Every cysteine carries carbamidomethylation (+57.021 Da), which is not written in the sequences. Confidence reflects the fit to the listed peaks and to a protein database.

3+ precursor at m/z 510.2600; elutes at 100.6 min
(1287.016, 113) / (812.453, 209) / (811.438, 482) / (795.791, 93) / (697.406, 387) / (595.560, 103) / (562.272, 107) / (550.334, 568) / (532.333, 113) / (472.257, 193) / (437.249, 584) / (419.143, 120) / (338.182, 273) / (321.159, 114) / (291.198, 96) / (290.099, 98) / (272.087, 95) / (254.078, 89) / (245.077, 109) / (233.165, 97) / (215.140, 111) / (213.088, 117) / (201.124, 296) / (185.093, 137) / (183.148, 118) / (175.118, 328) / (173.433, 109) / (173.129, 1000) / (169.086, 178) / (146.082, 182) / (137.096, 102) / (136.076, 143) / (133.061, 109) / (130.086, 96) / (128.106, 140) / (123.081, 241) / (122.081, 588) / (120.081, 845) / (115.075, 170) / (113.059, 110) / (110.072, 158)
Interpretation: SISSDEVNFLVYR
Match probability: 99%
Modifications: none
Chemical formula: C68H105N17O23
Theoretical neutral mass: 1527.7569 Da
Mass error: +0.8 ppm
Precursor neutral mass: 1527.758 Da
Ions assigned:
(1287.016, 113) (?) / (812.453, 209) (?) / (811.438, 482) (y6) / (795.791, 93) (?) / (697.406, 387) (y5) / (595.560, 103) (?) / (562.272, 107) (?) / (550.334, 568) (y4) / (532.333, 113) (?) / (472.257, 193) (?) / (437.249, 584) (y3) / (419.143, 120) (SSDE internal) / (338.182, 273) (y2) / (321.159, 114) (y2-NH3) / (291.198, 96) (?) / (290.099, 98) (SSD internal) / (272.087, 95) (SSD-H2O internal) / (254.078, 89) (?) / (245.077, 109) (DE internal) / (233.165, 97) (?) / (215.140, 111) (?) / (213.088, 117) (?) / (201.124, 296) (b2) / (185.093, 137) (?) / (183.148, 118) (?) / (175.118, 328) (y1) / (173.433, 109) (?) / (173.129, 1000) (a2) / (169.086, 178) (?) / (146.082, 182) (?) / (137.096, 102) (?) / (136.076, 143) (immonium Y) / (133.061, 109) (?) / (130.086, 96) (?) / (128.106, 140) (?) / (123.081, 241) (?) / (122.081, 588) (?) / (120.081, 845) (immonium F) / (115.075, 170) (?) / (113.059, 110) (?) / (110.072, 158) (?)

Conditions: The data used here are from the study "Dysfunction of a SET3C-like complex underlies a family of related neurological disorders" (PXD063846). organism=Mus musculus. Sample details: strain: Flp-In T-REx 293; material: cells; genotype: TBLR1 knockout; treatment: bait: wild-type TBLR1-mCherry. Protein digestion was performed with trypsin. Peptides were fragmented with HCD.